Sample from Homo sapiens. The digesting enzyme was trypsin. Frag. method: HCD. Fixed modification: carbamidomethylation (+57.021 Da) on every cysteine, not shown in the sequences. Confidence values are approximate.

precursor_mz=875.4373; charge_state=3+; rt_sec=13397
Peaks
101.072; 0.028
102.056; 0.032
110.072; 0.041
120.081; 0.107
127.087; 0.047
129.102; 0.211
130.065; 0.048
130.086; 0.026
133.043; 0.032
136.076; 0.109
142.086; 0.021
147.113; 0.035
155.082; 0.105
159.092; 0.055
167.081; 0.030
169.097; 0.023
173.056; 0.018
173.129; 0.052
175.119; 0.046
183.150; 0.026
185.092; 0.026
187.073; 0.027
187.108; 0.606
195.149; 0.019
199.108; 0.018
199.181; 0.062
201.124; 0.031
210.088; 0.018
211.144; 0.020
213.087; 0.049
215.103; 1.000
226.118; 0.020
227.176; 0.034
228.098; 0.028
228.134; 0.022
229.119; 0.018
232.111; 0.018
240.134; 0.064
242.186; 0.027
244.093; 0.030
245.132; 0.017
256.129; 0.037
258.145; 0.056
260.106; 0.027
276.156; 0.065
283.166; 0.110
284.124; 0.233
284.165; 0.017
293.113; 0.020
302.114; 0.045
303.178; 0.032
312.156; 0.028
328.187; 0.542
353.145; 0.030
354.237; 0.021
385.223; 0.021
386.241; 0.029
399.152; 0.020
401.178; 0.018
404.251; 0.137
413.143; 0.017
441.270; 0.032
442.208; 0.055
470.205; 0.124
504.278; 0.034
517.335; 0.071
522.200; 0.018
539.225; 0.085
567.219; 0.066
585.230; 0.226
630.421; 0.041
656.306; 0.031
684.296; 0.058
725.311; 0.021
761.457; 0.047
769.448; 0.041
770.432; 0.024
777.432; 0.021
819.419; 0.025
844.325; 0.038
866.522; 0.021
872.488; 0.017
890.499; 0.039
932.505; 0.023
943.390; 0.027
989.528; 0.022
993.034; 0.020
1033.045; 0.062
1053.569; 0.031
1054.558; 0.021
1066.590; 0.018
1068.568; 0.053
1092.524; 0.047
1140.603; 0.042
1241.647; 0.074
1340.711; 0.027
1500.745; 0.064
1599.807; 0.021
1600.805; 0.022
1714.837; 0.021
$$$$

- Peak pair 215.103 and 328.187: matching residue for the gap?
  Observed 113.084, residue mass 113.084, matched to leucine or isoleucine (L/I).

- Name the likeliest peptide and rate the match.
  * DVLLPGEWDVCVTSYEMLIKEK [99%]

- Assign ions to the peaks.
  147.113 [y1] | 276.156 [y2] | 404.251 [y3] | 517.335 [y4] | 630.421 [y5] | 761.457 [y6] | 890.499 [y7] | 1053.569 [y8] | 1140.603 [y9] | 1241.647 [y10] | 1340.711 [y11] | 1500.745 [y12] | 1599.807 [y13] | 1714.837 [y14] | 1092.524 [y18²⁺] | 215.103 [b2] | 328.187 [b3] | 441.270 [b4] | 129.102 [y1-H2O] | 130.086 [y1-NH3] | 258.145 [y2-H2O] | 386.241 [y3-H2O] | 872.488 [y7-H2O] | 187.108 [a2] | 127.087 [internal PG-CO] | 155.082 [internal PG] | 173.129 [internal VT-CO] | 183.150 [internal LP-CO] | 187.073 [internal GE] | 199.181 [internal LL-CO] | 201.124 [internal VT] | 211.144 [internal LP] | 227.176 [internal LL] | 232.111 [internal VC-CO] | 242.186 [internal IK] | 245.132 [internal ML] | 260.106 [internal VC] | 284.124 [internal PGE] | 293.113 [internal YE] | 302.114 [internal WD] | 470.205 [internal PGEW] | 585.230 [internal PGEWD] | 684.296 [internal PGEWDV] | 102.056 [E immonium] | 133.043 [C(cam) immonium] | 136.076 [Y immonium] | 159.092 [W immonium] | 1600.805 [y13 M+1]